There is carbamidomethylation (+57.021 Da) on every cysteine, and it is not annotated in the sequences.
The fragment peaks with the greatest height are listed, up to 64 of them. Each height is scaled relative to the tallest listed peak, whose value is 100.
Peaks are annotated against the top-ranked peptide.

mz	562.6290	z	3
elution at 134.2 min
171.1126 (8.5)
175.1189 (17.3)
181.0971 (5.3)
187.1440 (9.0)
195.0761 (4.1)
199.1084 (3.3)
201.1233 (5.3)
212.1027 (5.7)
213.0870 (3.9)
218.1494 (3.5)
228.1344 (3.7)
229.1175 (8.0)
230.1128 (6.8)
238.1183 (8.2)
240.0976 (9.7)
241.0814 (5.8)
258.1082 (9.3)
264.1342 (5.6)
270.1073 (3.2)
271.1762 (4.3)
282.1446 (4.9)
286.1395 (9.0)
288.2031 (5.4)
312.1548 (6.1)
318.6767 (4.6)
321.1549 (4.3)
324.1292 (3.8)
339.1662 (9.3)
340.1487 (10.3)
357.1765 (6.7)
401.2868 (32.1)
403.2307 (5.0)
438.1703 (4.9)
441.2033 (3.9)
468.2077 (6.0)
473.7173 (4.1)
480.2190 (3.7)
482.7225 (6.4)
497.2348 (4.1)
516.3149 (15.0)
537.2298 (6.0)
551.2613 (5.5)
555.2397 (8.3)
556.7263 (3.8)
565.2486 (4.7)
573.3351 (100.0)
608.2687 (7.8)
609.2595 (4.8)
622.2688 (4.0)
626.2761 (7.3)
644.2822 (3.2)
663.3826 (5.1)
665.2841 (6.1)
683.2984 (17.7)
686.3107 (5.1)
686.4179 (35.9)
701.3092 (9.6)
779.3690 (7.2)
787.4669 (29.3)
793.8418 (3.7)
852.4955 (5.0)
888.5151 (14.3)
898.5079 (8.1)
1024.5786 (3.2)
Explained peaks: 175.1189 is y1 | 288.2031 is y2 | 401.2868 is y3 | 516.3149 is y4 | 573.3351 is y5 | 686.4179 is y6 | 787.4669 is y7 | 888.5151 is y8 | 258.1082 is b2 | 357.1765 is b3 | 644.2822 is b6 | 701.3092 is b7 | 271.1762 is y2-NH3 | 1024.5786 is y10-H2O | 240.0976 is b2-H2O | 241.0814 is b2-NH3 | 339.1662 is b3-H2O | 340.1487 is b3-NH3 | 468.2077 is b4-H2O | 555.2397 is b5-H2O | 626.2761 is b6-H2O | 683.2984 is b7-H2O | 230.1128 is a2 | 171.1126 is IG internal | 181.0971 is PT-H2O internal | 199.1084 is PT internal | 201.1233 is EV-CO internal | 229.1175 is EV internal | 286.1395 is IGD internal
Best candidate: QEVESAGPTTIGDLIR
Certainty: firm
Close rivals: n/a
PTMs: none; Precursor mass error: +1.2 ppm; Source protein: Small ribosomal subunit protein bS1 (rpsA, Q9HZ71); Position in protein: 537-552; Protein's organism: Pseudomonas aeruginosa; Measured neutral mass: 1684.865 Da; Order not shown by the fragments: Q1-E2, E4-A6

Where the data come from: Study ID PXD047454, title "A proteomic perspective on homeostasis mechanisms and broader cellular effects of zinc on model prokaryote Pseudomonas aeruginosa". In terms of species, the sample is from Pseudomonas aeruginosa PAO1. Conditions of this sample: material: cells; medium: M9 minimal medium; time: 16 h (mid-log phase). Peptides were produced with trypsin as the protease. The instrument was Q Exactive.